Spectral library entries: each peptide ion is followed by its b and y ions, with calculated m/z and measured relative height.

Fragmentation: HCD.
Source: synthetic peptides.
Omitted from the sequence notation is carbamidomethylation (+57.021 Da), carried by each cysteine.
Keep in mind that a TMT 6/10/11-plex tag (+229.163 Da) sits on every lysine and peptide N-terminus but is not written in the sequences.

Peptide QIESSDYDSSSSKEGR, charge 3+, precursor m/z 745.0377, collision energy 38
175.119 31 y1
232.140 34 y2
358.229 46 b1
359.724 2 y4++
361.183 4 y3
403.240 4 y5++
446.756 4 y6++
471.313 18 b2
490.272 5 y7++
533.788 100 y8++
591.302 3 y9++
600.355 22 b3
672.833 45 y10++
687.387 7 b4
730.347 3 y11++
773.863 2 y12++
774.419 5 b5
805.473 2 y5
817.379 7 y13++
881.900 6 y14++
889.446 30 b6
892.505 2 y6
936.965 1 b13++
938.442 12 y15++
979.537 2 y7
1001.486 4 b14++
1029.997 8 b15++
1052.510 3 b7
1066.569 5 y8
1167.537 14 b8
1181.596 2 y9
1344.659 2 y10

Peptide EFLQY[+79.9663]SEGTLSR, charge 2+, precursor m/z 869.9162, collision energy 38
175.119 51 y1
262.151 24 y2
359.213 100 b1
375.235 12 y3
476.283 10 y4
506.281 66 b2
533.304 51 y5
619.365 43 b3
662.347 9 y6
747.424 43 b4
749.379 12 y7
990.453 12 b5
992.408 10 y8
1077.486 5 b6
1120.467 3 y9
1206.528 9 b7
1233.551 9 y10
1263.550 4 b8
1364.597 5 b9
1380.620 11 y11

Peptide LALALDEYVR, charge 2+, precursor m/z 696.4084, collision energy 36
175.119 54 y1
274.187 5 y2
343.254 43 b1
414.291 45 b2
437.251 28 y3
527.375 37 b3
566.293 100 y4
598.413 42 b4
681.320 7 y5
711.497 21 b5
794.404 7 y6
826.524 73 b6
865.441 25 y7
955.566 54 b7
978.525 25 y8
1049.563 59 y9
1118.630 22 b8
1217.698 10 b9

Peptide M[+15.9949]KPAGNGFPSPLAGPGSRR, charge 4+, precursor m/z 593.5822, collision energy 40
175.119 100 y1
286.667 21 y5++
315.178 24 y6++
331.220 8 y2
350.696 16 y7++
367.735 12 b2++
377.206 6 b1
407.238 5 y8++
418.252 3 y3
451.780 5 b4++
455.764 54 y9++
475.274 5 y4
480.291 12 b5++
499.281 10 y10++
537.312 16 b6++
547.807 30 y11++
565.823 80 b7++
572.326 25 y5
621.341 10 y12++
629.348 35 y6
639.357 72 b8++
649.852 7 y13++
665.708 10 y18+++
700.385 55 y7
731.400 21 b10++
735.384 10 y15++
770.903 5 y16++
813.469 22 y8
819.429 28 y17++
910.522 24 y9
997.554 17 y10
998.058 12 y18++
1094.607 16 y11

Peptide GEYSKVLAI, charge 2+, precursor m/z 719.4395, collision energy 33
203.139 2 y2
287.192 4 b1
416.234 11 b2
512.297 21 b5++
561.832 57 b6++
579.298 5 b3
618.374 100 b7++
653.892 82 b8++
666.330 2 b4
772.549 2 y5
859.581 3 y6
1022.645 5 y7
1151.687 2 y8

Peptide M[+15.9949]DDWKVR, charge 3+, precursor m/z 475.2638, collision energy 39
175.119 38 y1
274.187 3 y2
316.226 3 y3++
409.266 100 y4++
466.779 36 y5++
492.233 2 b2
524.293 13 y6++
575.802 5 b5++
607.260 4 b3
625.336 1 b6++

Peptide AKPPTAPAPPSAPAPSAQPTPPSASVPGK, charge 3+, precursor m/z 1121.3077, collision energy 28
329.736 1 b2++
376.276 3 y1
477.313 2 b5++
486.290 1 y8++
512.831 12 b6++
530.350 75 y3
534.816 100 y9++
561.358 3 b7++
585.340 2 y10++
596.876 34 b8++
629.418 6 y4
633.866 24 y11++
645.403 14 b9++
658.465 27 b2
693.929 2 b10++
697.896 8 y12++
716.450 12 y5
733.414 1 y13++
737.445 16 b11++
755.518 2 b3
772.964 56 b12++
787.488 4 y6
821.490 3 b13++
825.457 50 y15++
857.009 42 b14++
874.520 3 y7
909.502 39 y17++
945.020 7 y18++
949.051 6 b16++
953.618 5 b5
971.572 10 y8
984.570 10 b17++
1024.656 29 b6
1048.599 38 b18++
1068.625 63 y9
1085.589 46 y21++
1147.649 11 b20++
1169.673 10 y10
1192.745 68 b8
1266.725 66 y11
1352.729 3 y27++
1394.784 4 y12
1416.787 1 b26++
1465.821 2 y13
1473.883 4 b11
1544.920 23 b12
1552.853 1 y14
1649.906 8 y15
1713.010 13 b14
1817.996 5 y17

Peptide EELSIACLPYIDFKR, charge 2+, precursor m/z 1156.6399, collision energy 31
175.119 25 y1
359.213 14 b1
488.255 28 b2
601.339 35 b3
679.445 100 y3
688.371 47 b4
794.472 13 y4
801.456 51 b5
856.474 14 y12++
872.493 34 b6
1032.523 37 b7
1069.584 19 b14++
1145.607 47 b8
1167.672 67 y7
1280.756 19 y8
1440.787 27 y9
1511.824 34 y10
1633.834 22 b12

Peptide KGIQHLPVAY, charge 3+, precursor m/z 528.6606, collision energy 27
182.081 9 y1
253.118 8 y2
443.300 6 b4++
449.239 19 y4
511.829 58 b5++
562.324 1 y5
568.371 100 b6++
616.898 2 b7++
666.432 11 b8++
701.950 7 b9++

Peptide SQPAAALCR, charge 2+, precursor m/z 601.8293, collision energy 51
175.119 65 y1
317.202 48 b1
335.150 9 y2
445.261 100 b2
448.234 5 y3
519.271 6 y4
542.314 6 b3
590.308 5 y5
613.351 40 b4
661.345 5 y6
684.388 34 b5
755.425 9 b6
758.398 12 y7

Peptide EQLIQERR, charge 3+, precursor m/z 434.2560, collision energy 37
166.114 63 y2++
175.119 79 y1
230.635 2 y3++
294.664 4 y4++
331.220 22 y2
351.206 6 y5++
359.213 74 b1
407.748 4 y6++
460.263 5 y3
471.778 14 y7++
487.271 100 b2
563.825 16 b7++
588.321 15 y4
600.355 70 b3
701.405 4 y5
713.440 13 b4
841.498 5 b5
942.548 2 y7
970.541 9 b6

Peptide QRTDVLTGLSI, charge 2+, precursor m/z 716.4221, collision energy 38
132.102 13 y1
219.134 40 y2
358.229 3 b1
415.240 17 b5++
471.782 22 b6++
514.330 2 b2
522.306 23 b7++
550.817 100 b8++
607.359 33 b9++
615.378 2 b3
650.875 20 b10++
730.405 23 b4
829.473 11 b5
942.557 9 b6
1043.605 4 b7
1074.615 1 y10
1100.626 30 b8
1213.710 6 b9
1300.742 1 b10